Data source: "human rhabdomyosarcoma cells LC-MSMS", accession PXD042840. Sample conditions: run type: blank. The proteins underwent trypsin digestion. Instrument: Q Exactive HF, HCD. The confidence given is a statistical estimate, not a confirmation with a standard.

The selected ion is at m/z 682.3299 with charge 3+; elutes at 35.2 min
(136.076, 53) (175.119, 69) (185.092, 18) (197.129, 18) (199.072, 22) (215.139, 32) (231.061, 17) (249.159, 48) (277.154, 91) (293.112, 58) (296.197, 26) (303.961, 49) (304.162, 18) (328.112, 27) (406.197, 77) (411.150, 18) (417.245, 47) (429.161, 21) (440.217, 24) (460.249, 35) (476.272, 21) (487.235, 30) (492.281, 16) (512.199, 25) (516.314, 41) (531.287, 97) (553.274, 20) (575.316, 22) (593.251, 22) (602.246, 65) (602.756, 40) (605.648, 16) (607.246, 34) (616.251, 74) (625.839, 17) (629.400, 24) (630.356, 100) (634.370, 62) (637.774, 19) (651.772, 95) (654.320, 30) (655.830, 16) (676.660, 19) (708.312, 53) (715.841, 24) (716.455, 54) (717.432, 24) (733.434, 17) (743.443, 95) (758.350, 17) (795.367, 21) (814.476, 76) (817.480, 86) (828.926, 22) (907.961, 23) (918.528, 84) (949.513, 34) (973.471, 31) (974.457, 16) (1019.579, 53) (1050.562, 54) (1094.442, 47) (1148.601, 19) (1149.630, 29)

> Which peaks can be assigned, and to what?
ion	m/z
y1	175.119
y4	460.249
y5	531.287
y6	630.356
y7	743.443
y8	814.476
y9²⁺	476.272
y15²⁺	828.926
y17²⁺	907.961
b2	231.061
b10	1094.442
b11²⁺	616.251
b12²⁺	651.772
b13²⁺	708.312
b11-H2O²⁺	607.246
imm Y	136.076

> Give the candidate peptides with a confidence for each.
DDGTSDRPYSHALVAGIDR - 0.99

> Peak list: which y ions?
y1, y4, y5, y6, y7, y8, y9, y15 and y17.

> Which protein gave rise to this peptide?
Large ribosomal subunit protein eL27 (RPL27, P61353), residues 30 to 48.

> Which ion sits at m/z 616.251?
The annotation at m/z 616.251 is b11²⁺, which stands for the first 11 residues (DDGTSDRPYSH), charge 2+.